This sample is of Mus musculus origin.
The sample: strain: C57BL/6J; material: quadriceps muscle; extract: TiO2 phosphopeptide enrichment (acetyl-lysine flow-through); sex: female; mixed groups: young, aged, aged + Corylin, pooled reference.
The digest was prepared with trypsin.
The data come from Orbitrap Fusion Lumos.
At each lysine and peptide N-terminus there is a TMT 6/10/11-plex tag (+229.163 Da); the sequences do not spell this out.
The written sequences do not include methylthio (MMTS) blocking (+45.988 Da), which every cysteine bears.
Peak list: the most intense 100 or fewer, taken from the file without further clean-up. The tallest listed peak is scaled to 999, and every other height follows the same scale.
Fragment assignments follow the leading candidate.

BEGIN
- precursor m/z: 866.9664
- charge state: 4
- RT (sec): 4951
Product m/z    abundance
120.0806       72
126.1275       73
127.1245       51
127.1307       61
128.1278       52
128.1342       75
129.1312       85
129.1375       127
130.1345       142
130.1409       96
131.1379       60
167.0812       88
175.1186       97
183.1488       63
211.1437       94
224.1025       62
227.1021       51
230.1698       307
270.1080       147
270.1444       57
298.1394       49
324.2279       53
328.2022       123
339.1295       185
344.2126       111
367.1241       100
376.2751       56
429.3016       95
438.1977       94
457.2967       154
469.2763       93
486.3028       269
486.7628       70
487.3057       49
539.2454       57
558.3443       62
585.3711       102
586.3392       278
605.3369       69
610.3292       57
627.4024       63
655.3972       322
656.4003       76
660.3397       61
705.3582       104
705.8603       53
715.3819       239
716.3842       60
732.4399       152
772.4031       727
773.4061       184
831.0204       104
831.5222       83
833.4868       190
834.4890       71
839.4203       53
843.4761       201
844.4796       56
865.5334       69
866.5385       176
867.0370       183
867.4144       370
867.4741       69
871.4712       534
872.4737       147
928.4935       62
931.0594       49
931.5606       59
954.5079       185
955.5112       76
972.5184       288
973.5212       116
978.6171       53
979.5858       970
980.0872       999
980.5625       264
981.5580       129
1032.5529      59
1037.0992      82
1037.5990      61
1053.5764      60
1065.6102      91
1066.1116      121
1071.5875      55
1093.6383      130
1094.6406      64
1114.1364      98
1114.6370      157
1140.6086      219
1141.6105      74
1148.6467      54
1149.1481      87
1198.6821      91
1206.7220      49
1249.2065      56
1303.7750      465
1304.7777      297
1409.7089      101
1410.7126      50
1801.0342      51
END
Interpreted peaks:
m/z 175.1186: y1
m/z 486.3028: y4
m/z 585.3711: y5
m/z 732.4399: y6
m/z 833.4868: y7
m/z 980.5625: y8
m/z 1093.6383: y9
m/z 1206.7220: y10
m/z 1303.7750: y11
m/z 831.0204: y12(2+)
m/z 931.0594: y14(2+)
m/z 979.5858: y15(2+)
m/z 1037.0992: y16(2+)
m/z 1065.6102: y17(2+)
m/z 1114.1364: y18(2+)
m/z 344.2126: b1
m/z 457.2967: b2
m/z 586.3392: b3
m/z 715.3819: b4
m/z 772.4031: b5
m/z 871.4712: b6
m/z 972.5184: b7
m/z 1071.5875: b8
m/z 469.2763: y4-NH3
m/z 1148.6467: y19-H3PO4(2+)
m/z 954.5079: b7-H2O
m/z 1053.5764: b8-H2O
m/z 1140.6086: b9-H3PO4
m/z 1409.7089: b12-H3PO4
m/z 1032.5529: b16-H3PO4(2+)
m/z 429.3016: a2
m/z 558.3443: a3
m/z 843.4761: a6
m/z 183.1488: int. PL-CO
m/z 211.1437: int. PL
m/z 227.1021: int. PE
m/z 270.1080: int. PGD
m/z 298.1394: int. PEA
m/z 324.2279: int. PLI
m/z 655.3972: int. PEAK
m/z 865.5334: int. PEAKPL
m/z 120.0806: imm. F
m/z 230.1698: whole tag
m/z 126.1275: reporter ion
m/z 127.1245: reporter ion
m/z 127.1307: reporter ion
m/z 128.1278: reporter ion
m/z 128.1342: reporter ion
m/z 129.1312: reporter ion
m/z 129.1375: reporter ion
m/z 130.1345: reporter ion
m/z 130.1409: reporter ion
m/z 131.1379: reporter ion
m/z 487.3057: y4 iso1
m/z 656.4003: int. PEAK iso1
m/z 716.3842: b4 iso1
m/z 773.4061: b5 iso1
m/z 831.5222: y12(2+) iso1
m/z 834.4890: y7 iso1
m/z 844.4796: a6 iso1
m/z 872.4737: b6 iso1
m/z 931.5606: y14(2+) iso1
m/z 955.5112: b7-H2O iso1
m/z 973.5212: b7 iso1
m/z 980.0872: y15(2+) iso1
m/z 981.5580: y8 iso1
m/z 1037.5990: y16(2+) iso1
m/z 1066.1116: y17(2+) iso1
m/z 1094.6406: y9 iso1
m/z 1114.6370: y18(2+) iso1
m/z 1141.6105: b9-H3PO4 iso1
m/z 1149.1481: y19-H3PO4(2+) iso1
m/z 1304.7777: y11 iso1
m/z 1410.7126: b12-H3PO4 iso1
Peptide call: NLEEGVTVS(ph)PGDPEAKPLIFTFVPTLR [99%]
Calculated mass: 3463.8410 Da
Bonds covered: 23 of 26
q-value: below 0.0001
Measured neutral mass: 3463.836 Da